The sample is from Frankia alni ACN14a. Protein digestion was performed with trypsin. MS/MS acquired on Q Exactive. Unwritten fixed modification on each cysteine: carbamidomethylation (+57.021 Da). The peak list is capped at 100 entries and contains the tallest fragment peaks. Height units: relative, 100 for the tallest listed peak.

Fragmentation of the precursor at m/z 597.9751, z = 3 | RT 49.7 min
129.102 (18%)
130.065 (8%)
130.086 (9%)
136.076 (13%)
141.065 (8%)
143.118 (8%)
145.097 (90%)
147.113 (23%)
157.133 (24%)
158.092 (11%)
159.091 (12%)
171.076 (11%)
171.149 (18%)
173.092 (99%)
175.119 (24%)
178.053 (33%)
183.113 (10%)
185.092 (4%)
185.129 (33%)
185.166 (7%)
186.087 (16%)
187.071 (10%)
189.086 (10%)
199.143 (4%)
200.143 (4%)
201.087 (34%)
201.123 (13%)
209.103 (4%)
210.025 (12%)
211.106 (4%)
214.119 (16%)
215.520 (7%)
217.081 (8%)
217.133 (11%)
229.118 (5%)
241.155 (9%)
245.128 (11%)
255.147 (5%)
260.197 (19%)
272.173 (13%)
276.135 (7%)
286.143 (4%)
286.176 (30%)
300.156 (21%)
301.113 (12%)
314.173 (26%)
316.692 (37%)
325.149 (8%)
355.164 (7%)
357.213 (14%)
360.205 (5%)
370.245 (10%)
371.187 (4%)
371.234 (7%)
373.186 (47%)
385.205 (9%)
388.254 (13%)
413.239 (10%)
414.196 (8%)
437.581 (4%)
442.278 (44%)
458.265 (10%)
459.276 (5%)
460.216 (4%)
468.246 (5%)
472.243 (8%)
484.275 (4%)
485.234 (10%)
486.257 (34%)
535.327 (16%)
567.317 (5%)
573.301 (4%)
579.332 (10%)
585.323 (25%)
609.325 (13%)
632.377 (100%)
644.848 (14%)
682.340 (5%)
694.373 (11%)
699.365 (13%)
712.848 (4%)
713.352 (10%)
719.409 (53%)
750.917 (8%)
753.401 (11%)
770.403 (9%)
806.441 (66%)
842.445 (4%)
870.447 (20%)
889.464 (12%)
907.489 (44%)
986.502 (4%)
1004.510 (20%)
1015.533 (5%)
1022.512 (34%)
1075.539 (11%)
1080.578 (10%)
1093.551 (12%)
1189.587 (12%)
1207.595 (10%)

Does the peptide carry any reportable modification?
No reportable modification.

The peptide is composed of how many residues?
Its length is 17 residues.

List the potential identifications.
TAIAEVNADTSSPFQLK
Certainty: 99%

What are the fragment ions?
y5: 632.377
b2: 173.092
a2: 145.097
y7: 806.441
y6: 719.409
int(PFQ): 373.186
y8: 907.489
y5^2: 316.692
int(AE): 201.087
b5: 486.257
y9: 1022.512
int(AI): 185.129
b3: 286.176
int(IAE): 314.173
b6: 585.323
int(AI-CO): 157.133
y1: 147.113
int(AEV): 300.156
y9-H2O: 1004.510
y2: 260.197
y1-H2O: 129.102
y4: 535.327
int(VN): 214.119
int(NA): 186.087
b4: 357.213
y3: 388.254
b7: 699.365
int(EV-CO): 201.123
y10: 1093.551
y11-H2O: 1189.587
int(NAD): 301.113
int(PF-CO): 217.133
int(PF): 245.128
y10-H2O: 1075.539
int(NA-CO): 158.092
int(TS-H2O): 171.076
y3-H2O: 370.245
int(AD): 187.071
int(TS): 189.086
y11: 1207.595
int(IAEV): 413.239
b8: 770.403
int(AIAE): 385.205
y1-NH3: 130.086
int(DT): 217.081
int(AEVN): 414.196
int(FQ): 276.135
b5-H2O: 468.246
b6-H2O: 567.317
b7-NH3: 682.340
int(EV): 229.118
y6^2: 360.205
int(EV-H2O): 211.106
int(SP): 185.092
int(SPFQ): 460.216

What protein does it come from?
Branched-chain amino acid ABC transporter (FRAAL0725, Q0RSR2), residues 47 to 63.

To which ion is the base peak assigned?
The signal at m/z 632.377 is annotated y5: the last 5 residues (PFQLK), charge 1+.